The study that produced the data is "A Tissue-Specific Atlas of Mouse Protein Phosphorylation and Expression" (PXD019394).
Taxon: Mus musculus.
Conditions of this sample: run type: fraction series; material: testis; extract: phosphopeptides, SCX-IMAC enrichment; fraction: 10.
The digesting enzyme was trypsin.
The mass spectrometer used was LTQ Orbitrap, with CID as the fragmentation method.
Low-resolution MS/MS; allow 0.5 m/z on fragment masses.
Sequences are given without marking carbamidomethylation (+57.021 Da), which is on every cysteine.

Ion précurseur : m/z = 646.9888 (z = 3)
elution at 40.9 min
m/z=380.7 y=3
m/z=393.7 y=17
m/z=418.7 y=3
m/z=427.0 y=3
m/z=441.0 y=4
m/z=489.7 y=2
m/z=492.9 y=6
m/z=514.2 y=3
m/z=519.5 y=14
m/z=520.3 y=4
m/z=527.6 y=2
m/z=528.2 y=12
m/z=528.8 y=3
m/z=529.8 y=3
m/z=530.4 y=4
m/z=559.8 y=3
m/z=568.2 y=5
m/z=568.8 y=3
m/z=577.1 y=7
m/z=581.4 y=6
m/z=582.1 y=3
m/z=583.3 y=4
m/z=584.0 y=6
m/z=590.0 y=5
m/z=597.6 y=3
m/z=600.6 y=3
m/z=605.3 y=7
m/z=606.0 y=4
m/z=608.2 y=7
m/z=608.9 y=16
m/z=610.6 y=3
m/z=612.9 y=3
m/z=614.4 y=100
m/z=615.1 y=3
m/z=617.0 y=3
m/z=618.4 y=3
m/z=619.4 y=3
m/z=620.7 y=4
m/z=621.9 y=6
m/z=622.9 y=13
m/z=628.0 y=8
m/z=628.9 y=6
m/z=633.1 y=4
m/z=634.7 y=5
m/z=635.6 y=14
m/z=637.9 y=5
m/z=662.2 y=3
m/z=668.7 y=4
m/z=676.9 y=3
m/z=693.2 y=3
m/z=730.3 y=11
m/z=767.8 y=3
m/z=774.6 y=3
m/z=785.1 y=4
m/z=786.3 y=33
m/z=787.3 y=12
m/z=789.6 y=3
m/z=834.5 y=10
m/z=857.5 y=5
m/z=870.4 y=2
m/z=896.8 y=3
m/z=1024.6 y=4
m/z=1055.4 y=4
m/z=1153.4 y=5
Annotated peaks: 393.7 y8++; 492.9 b9-H3PO4++; 528.2 b10-H3PO4++ or y11-H3PO4++; 605.3 y12++; 612.9 y13-H3PO4++; 614.4 prec-H3PO4+++; 676.9 b13-H3PO4++; 730.3 b6; 786.3 y8; 857.5 y9; 896.8 b17++; 1055.4 b10-H3PO4; 1153.4 b10
Peptide candidates:
1. MRNQSLGQS[+79.9663]APSLTAGLK: 98%
Modified residues: phosphorylation on S9 | Chemical formula: C77H136N25O29PS | Bonds covered: 4 of 17 | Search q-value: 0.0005 | Taxon: Mus musculus | Stretches of unproven order: M1-L6, G7-S9, P11-L17